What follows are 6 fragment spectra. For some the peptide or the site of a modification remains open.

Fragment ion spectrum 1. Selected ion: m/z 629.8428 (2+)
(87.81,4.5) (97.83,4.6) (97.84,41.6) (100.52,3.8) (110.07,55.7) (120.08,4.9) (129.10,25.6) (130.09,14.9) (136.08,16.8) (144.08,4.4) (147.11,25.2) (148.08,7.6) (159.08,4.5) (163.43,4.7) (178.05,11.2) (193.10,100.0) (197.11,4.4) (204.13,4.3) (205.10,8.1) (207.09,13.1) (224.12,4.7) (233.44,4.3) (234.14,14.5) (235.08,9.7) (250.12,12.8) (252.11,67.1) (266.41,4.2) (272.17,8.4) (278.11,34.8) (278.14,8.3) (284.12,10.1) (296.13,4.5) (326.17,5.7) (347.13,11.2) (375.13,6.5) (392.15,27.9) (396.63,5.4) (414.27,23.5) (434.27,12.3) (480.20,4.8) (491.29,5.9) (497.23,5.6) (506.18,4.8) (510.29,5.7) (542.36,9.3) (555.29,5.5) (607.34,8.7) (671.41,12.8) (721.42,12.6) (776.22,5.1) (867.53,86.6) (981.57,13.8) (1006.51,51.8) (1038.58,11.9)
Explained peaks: none made
Sequence: not identified

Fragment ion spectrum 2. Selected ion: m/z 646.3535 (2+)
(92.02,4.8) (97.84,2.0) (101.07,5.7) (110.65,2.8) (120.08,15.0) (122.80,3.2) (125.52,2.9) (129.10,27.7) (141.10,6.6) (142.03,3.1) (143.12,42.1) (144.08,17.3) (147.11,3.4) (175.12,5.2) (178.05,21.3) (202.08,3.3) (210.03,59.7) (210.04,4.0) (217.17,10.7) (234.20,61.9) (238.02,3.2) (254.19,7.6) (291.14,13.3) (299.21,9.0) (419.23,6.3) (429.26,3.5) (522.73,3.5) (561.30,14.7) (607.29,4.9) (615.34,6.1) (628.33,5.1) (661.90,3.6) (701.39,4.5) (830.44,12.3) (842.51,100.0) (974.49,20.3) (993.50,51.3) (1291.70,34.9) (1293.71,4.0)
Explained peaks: none made
Sequence: unidentified

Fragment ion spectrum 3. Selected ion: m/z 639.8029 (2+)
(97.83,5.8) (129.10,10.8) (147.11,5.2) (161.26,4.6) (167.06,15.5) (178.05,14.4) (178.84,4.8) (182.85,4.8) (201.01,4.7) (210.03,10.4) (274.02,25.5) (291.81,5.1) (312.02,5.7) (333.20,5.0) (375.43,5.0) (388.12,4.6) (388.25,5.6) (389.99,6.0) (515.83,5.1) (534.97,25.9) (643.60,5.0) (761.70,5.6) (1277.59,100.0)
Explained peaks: none made
Sequence: no peptide assigned

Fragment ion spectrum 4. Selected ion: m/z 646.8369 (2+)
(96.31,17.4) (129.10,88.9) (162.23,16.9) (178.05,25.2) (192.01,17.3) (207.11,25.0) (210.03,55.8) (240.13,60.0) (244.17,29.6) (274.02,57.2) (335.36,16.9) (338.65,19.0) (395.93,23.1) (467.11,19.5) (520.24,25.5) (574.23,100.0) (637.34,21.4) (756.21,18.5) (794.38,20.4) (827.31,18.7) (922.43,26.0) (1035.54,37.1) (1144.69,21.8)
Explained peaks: 129.10 y1-H2O+, 244.17 y2+, 520.24 y4+
Sequence: KAYNPKAEM[Oxidation]PK (60%); other (40%)

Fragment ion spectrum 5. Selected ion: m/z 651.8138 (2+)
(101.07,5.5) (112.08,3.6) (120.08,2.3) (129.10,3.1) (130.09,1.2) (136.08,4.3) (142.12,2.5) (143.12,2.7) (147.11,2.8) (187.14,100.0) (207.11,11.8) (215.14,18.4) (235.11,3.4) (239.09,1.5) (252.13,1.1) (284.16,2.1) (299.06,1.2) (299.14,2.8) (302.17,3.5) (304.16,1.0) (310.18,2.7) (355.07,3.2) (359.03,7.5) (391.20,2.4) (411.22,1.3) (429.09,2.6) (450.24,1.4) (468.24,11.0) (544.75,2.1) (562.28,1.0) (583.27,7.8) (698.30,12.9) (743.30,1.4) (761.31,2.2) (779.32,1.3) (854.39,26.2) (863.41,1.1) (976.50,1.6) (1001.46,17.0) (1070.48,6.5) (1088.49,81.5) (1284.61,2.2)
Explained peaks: none made
Sequence: unassigned

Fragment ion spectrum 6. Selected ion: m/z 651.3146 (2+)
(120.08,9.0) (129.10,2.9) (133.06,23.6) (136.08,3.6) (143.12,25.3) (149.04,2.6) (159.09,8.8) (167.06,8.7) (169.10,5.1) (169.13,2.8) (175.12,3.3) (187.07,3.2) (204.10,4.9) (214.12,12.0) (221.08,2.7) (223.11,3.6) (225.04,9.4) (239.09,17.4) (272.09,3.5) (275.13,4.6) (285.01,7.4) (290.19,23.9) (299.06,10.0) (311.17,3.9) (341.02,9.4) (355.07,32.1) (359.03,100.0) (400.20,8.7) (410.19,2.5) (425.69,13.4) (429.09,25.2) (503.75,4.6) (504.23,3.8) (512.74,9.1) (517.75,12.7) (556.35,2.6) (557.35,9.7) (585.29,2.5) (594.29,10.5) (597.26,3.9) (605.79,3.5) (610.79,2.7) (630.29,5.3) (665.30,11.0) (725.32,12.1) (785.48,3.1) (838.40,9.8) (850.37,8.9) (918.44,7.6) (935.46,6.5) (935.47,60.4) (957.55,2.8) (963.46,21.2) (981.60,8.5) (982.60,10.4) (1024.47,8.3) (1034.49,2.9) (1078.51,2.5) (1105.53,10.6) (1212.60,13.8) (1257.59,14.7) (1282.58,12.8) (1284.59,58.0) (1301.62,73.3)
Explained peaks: none made
Sequence: no confident match

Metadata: The sample was taken from Flavobacterium johnsoniae. Peptides were generated by digestion with trypsin. Recorded on Q Exactive Plus. The software merged each recognised isotope cluster into one peak at charge 1.